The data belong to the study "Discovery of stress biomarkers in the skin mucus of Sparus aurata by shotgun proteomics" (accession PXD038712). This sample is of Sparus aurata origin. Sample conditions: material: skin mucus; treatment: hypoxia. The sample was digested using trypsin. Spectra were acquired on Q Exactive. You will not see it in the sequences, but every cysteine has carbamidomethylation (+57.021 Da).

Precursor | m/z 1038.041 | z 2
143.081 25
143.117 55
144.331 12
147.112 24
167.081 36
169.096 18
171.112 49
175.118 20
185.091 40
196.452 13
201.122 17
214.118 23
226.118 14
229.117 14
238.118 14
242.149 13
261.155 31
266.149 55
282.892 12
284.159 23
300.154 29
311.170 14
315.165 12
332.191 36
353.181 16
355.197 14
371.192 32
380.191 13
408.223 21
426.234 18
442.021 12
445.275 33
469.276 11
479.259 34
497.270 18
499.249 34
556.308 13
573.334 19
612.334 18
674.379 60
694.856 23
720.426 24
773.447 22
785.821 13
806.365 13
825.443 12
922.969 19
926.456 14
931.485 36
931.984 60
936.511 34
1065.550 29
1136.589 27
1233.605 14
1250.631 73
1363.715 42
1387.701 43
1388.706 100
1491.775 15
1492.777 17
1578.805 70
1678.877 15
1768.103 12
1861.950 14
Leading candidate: AAAPSVSQINAEYVTQLANK (confidence 99%)
PTMs: none; Chemical formula: C90H147N25O31; Monoisotopic mass: 2074.0695 Da; Intensity explained: 68%; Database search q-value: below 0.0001; From protein: RNA helicase aquarius (AQR, A0A671V0T6); Protein positions: 13-32; Taxon: Sparus aurata; Neutral mass: 2074.067 Da; Order taken from the database: S5-V6
Ions assigned:
y1: 147.11
y2: 261.16
y3: 332.19
y4: 445.28
y5: 573.33
y6: 674.38
y7: 773.45
y8: 936.51
y9: 1065.55
y10: 1136.59
y11: 1250.63
y12: 1363.72
y13: 1491.78
y14: 1578.81
y17: 1861.95
y17²⁺: 931.49
b2: 143.08
b3: 214.12
b4: 311.17
b6: 497.27
b9: 825.44
y3-NH3: 315.17
y5-NH3: 556.31
y11-NH3: 1233.61
y17-NH3²⁺: 922.97
b5-H2O: 380.19
b6-H2O: 479.26
a6: 469.28
internal PS-H2O: 167.08
internal AP: 169.10
internal PS: 185.09
internal VT: 201.12
internal QI: 242.15
internal PSV-H2O: 266.15
internal PSV: 284.16
internal APSV: 355.20
internal PSVS: 371.19
internal PSVSQ: 499.25
internal PSVSQI: 612.33
y17²⁺ iso1: 931.98
y13 iso1: 1492.78